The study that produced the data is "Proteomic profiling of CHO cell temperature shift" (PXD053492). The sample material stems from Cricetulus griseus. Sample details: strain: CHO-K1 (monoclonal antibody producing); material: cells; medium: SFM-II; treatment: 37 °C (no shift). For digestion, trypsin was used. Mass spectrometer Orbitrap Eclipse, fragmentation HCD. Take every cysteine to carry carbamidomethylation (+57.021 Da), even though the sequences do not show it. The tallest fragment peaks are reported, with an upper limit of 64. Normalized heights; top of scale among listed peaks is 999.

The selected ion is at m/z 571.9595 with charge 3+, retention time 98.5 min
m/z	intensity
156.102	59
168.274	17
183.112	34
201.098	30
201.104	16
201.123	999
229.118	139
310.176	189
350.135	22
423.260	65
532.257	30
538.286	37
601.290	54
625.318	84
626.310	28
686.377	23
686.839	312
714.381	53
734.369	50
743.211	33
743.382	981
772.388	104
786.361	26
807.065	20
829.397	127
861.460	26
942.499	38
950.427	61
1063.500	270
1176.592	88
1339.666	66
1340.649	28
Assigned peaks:
ion	m/z
y2	310.176
y3	423.260
y4	538.286
y5	625.318
y6	772.388
y11++	686.839
y12++	743.382
b2	229.118
b7	829.397
b10	1176.592
y12-H2O++	734.369
a2	201.123
int(FSD)	350.135
Candidates:
1. DIISRDELFSDIYK, 0.99
Elemental formula: C77H120N18O26; Monoisotopic mass: 1712.8621 Da; Mass error: -3.2 ppm; Share of listed intensity explained: 78%; Protein: Translationally-controlled tumor protein (Tpt1, A0A8C2MTK2); Position in protein: 6-19; Species: Cricetulus griseus; Precursor neutral mass: 1712.857 Da